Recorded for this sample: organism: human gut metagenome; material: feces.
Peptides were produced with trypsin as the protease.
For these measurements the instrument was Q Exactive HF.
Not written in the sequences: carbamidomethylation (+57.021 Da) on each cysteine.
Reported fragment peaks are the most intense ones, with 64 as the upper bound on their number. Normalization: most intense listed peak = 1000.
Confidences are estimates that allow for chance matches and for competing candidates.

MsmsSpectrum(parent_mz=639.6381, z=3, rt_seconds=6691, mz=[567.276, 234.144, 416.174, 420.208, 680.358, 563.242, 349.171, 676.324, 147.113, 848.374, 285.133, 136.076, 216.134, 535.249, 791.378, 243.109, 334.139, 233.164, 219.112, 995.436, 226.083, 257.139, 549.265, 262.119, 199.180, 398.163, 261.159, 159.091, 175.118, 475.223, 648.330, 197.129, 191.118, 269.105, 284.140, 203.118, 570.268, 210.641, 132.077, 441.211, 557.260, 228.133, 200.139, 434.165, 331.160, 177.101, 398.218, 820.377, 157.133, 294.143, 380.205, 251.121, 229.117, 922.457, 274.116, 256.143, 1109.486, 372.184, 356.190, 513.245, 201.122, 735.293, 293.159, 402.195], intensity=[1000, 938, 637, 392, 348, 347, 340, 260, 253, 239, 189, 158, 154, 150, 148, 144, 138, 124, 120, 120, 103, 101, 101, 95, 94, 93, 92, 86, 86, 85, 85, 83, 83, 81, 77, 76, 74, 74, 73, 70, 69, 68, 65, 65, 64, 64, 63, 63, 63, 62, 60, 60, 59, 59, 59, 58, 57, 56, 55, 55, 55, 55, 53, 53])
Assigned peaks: y5 (567.276); y2 (234.144); b3 (416.174); y4 (420.208); y6 (680.358); b4 (563.242); y3 (349.171); b5 (676.324); y1 (147.113); b7 (848.374); int HF (285.133); y2-H2O (216.134); a4 (535.249); int NQ (243.109); int FAD (334.139); int FI-CO (233.164); int FA (219.112); b8 (995.436); int HF-CO (257.139); y5-H2O (549.265); int FN (262.119); b3-H2O (398.163); int FI (261.159); a5 (648.330); int FA-CO (191.118); int MH (269.105); y5(2+) (284.140); int N[Deamidated]GFN (434.165); y3-H2O (331.160); int HFI (398.218); a7 (820.377); a2 (251.121); int IN[Deamidated] (229.117); y8 (922.457); b9 (1109.486); int NQI (356.190); int HFIN[Deamidated] (513.245); int IN[Deamidated]-CO (201.122); y4-H2O (402.195)
Candidate: FMHFIN[Deamidated]GFNQIFADSK
Probability correct: 0.75
Not ruled out: FMHFIN[Deamidated]GFNQLFADSK (prob. 0.25)
I/L variants: identical fragment masses.